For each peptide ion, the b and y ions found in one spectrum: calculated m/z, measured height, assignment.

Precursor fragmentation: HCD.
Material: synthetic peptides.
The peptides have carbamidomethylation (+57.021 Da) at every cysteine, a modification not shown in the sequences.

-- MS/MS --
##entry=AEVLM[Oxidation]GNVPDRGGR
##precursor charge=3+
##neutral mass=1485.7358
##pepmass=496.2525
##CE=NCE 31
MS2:
{594.301, 1.00} <y11++>, {537.759, 0.99} <y10++>, {201.087, 0.76} <b2>, {643.835, 0.69} <y12++>, {300.155, 0.21} <b3>,
{329.175, 0.11} <y6++>, {445.263, 0.10} <y4>, {708.357, 0.08} <y13++>, {223.135, 0.04} <y4++>, {289.162, 0.04} <y3>,
{175.119, 0.03} <y1>, {378.709, 0.03} <y7++>, {435.731, 0.03} <y8++>, {413.239, 0.02} <b4>, {657.343, 0.02} <y6>

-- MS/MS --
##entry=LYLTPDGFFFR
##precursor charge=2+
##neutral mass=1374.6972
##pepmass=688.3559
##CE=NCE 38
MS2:
{277.155, 1.00} <b2>, {673.346, 0.96} <y5>, {885.425, 0.71} <y7>, {1099.557, 0.23} <y9>, {986.473, 0.21} <y8>,
{175.119, 0.19} <y1>, {788.373, 0.18} <y6>, {443.216, 0.14} <y7++>, {390.239, 0.08} <b3>, {469.256, 0.07} <y3>,
{322.187, 0.05} <y2>, {491.286, 0.03} <b4>, {616.324, 0.03} <y4>, {1262.620, 0.03} <y10>, {493.740, 0.01} <y8++>

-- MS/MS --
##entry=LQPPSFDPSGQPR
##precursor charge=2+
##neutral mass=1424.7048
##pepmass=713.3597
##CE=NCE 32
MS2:
{592.788, 1.00} <y11++>, {641.337, 0.29} <y6>, {544.262, 0.19} <y10++>, {1184.569, 0.16} <y11>, {1087.517, 0.09} <y10>,
{242.150, 0.06} <b2>, {990.464, 0.05} <y9>, {756.363, 0.03} <y7>, {903.432, 0.03} <y8>

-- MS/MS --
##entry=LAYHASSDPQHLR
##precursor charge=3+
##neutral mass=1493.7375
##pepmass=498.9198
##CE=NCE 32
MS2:
{325.690, 1.00} <y5++>, {425.262, 0.45} <y3>, {650.373, 0.39} <y5>, {845.379, 0.37} <b8>, {574.284, 0.22} <y10++>,
{553.320, 0.21} <y4>, {505.754, 0.14} <y9++>, {175.119, 0.12} <y1>, {556.288, 0.12} <b5>, {185.128, 0.11} <b2>,
{939.464, 0.11} <y8>, {1010.501, 0.11} <y9>, {288.203, 0.10} <y2>, {691.334, 0.09} <y12++>, {470.236, 0.08} <y8++>,
{485.251, 0.08} <b4>, {655.815, 0.08} <y11++>, {213.135, 0.05} <y3++>, {852.432, 0.05} <y7>, {426.720, 0.04} <y7++>,
{423.193, 0.03} <b8++>, {348.192, 0.02} <b3>, {765.400, 0.02} <y6>

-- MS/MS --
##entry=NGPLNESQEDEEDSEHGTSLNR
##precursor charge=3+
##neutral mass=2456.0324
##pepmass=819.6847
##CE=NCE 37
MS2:
{647.347, 1.00} <y6>, {784.406, 0.61} <y7>, {269.124, 0.41} <b3>, {1000.481, 0.36} <y9>, {1115.508, 0.28} <y10>,
{175.119, 0.27} <y1>, {392.707, 0.25} <y7++>, {489.278, 0.18} <y4>, {1244.550, 0.18} <y11>, {590.326, 0.15} <y5>,
{1488.620, 0.15} <y13>, {916.880, 0.14} <y16++>, {913.449, 0.13} <y8>, {289.162, 0.12} <y2>, {744.813, 0.12} <y13++>,
{382.208, 0.11} <b4>, {622.779, 0.10} <y11++>, {172.072, 0.09} <b2>, {558.257, 0.09} <y10++>, {687.300, 0.09} <y12++>,
{1373.593, 0.09} <y12>, {1617.662, 0.08} <y14>, {500.744, 0.07} <y9++>, {809.335, 0.07} <y14++>, {402.246, 0.06} <y3>,
{496.251, 0.05} <b5>

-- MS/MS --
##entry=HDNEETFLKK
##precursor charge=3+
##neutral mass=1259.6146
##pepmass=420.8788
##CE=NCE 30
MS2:
{496.179, 1.00} <b4>, {535.360, 0.42} <y4>, {625.221, 0.40} <b5>, {636.408, 0.40} <y5>, {388.292, 0.37} <y3>,
{367.136, 0.36} <b3>, {275.208, 0.34} <y2>, {253.093, 0.25} <b2>, {147.113, 0.18} <y1>, {318.708, 0.13} <y5++>,
{268.184, 0.12} <y4++>, {726.269, 0.09} <b6>, {363.638, 0.06} <b6++>, {765.451, 0.05} <y6>, {557.762, 0.04} <b9++>,
{873.337, 0.04} <b7>, {313.114, 0.03} <b5++>, {562.285, 0.03} <y9++>, {194.650, 0.02} <y3++>, {248.593, 0.02} <b4++>,
{383.229, 0.01} <y6++>